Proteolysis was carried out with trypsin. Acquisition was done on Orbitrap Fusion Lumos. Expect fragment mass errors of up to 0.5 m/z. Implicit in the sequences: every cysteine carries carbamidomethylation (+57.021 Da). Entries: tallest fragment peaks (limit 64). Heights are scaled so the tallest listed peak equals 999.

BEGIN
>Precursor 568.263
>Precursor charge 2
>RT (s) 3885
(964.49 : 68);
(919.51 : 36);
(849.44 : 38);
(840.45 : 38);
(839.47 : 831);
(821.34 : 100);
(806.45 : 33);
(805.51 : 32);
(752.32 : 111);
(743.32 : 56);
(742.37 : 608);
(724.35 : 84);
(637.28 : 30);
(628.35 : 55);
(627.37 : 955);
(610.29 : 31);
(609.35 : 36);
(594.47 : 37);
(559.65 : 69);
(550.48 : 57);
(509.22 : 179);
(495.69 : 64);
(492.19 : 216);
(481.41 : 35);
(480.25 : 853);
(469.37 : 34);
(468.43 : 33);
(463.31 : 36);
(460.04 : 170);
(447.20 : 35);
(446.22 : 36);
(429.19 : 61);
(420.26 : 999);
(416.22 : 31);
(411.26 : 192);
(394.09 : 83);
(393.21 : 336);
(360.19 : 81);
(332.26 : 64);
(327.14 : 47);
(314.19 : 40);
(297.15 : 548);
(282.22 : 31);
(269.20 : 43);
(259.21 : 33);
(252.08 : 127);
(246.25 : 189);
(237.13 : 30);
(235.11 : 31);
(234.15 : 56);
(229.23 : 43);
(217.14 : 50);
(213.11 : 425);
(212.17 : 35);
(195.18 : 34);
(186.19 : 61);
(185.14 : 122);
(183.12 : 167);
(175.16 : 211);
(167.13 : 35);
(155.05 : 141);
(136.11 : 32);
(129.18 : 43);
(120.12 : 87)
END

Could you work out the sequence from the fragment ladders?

For precursor m/z 568.263 and charge 2+: neutral mass 1134.511 Da.

y series, C-terminal residue first, counted from water plus a proton (19.018):
y1 175.16: +156.14 = R
y2 246.25: +71.09 = A
y3 393.21: +146.96 = F
y4 480.25: +87.04 = S
y5 627.37: +147.12 = F
y6 742.37: +115.00 = D
y7 839.47: +97.10 = P
Interval from the last y ion to the full peptide (MH+): 296.05 = a gap of unknown composition

b series read N-terminus first; origin at a proton (1.007):
b? 183.12: +182.11 = a gap of unknown composition
b? 297.15: +114.03 = N
b? 509.22: +212.07 = perhaps D + P, or L/I + V (order unknown)
b? 743.32: +234.10 = perhaps A + Y, or F + S, or H + P, or M(+15.99) + S (order unknown)
Subtracting water and the last b ion from MH+: 374.19 = a gap of unknown composition

From these steps alone: <182.11>NPDFSFAR.

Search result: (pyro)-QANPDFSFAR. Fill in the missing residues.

182.11 Da is (pyro)-QA, whose residues add up to 182.069.
Its calculated mass is 1134.509 Da, and the precursor gives 1134.511.

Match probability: 99%
Fragment matches: 120.12 [imm F], 155.05 [a2], 175.16 [y1], 183.12 [b2], 229.23 [y2-NH3], 246.25 [y2], 269.20 [a3], 297.15 [b3], 314.19 [y5++], 393.21 [y3], 394.09 [y3 isotope], 411.26 [y7-H2O++], 420.26 [y7++], 463.31 [y4-NH3], 480.25 [y4], 481.41 [y4 isotope], 492.19 [b5-NH3], 509.22 [b5], 609.35 [y5-H2O], 627.37 [y5], 724.35 [y6-H2O], 742.37 [y6], 743.32 [b7], 821.34 [y7-H2O], 839.47 [y7], 840.45 [y7 isotope]